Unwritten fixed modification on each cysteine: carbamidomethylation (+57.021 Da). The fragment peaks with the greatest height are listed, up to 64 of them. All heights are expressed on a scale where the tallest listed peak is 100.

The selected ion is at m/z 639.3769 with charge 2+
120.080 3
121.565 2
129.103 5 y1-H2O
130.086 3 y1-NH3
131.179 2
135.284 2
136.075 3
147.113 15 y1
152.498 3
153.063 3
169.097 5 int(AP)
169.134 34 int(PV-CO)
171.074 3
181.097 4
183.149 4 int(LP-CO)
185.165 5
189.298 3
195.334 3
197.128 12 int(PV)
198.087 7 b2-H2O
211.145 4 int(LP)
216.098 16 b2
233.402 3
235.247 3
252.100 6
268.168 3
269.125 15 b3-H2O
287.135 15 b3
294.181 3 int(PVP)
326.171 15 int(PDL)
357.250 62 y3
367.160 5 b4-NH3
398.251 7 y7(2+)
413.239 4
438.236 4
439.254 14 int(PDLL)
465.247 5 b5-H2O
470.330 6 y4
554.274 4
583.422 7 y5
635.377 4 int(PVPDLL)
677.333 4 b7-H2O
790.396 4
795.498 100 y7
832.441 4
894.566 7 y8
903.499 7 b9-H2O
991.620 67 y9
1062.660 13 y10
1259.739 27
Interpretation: QSAPVPDLLPLK, confident
Monoisotopic mass: 1276.7391 Da
Intensity explained: 82%
Cleavages seen: 8 of 11
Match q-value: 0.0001
Precursor neutral mass: 1276.739 Da
Order taken from the database: Q1-S2, P6-D7, P10-L11

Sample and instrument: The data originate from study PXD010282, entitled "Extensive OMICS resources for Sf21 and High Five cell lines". Organisms in this study: Spodoptera frugiperda and Trichoplusia ni. The sample: strain: High Five; material: cells; extract: tryptic peptides, high pH reversed-phase prefractionated; method: MaxQuant Andromeda peak list, HCD FTMS. The sample was digested using trypsin. Where isotope peaks gave a fragment's charge, it was converted to its singly charged m/z.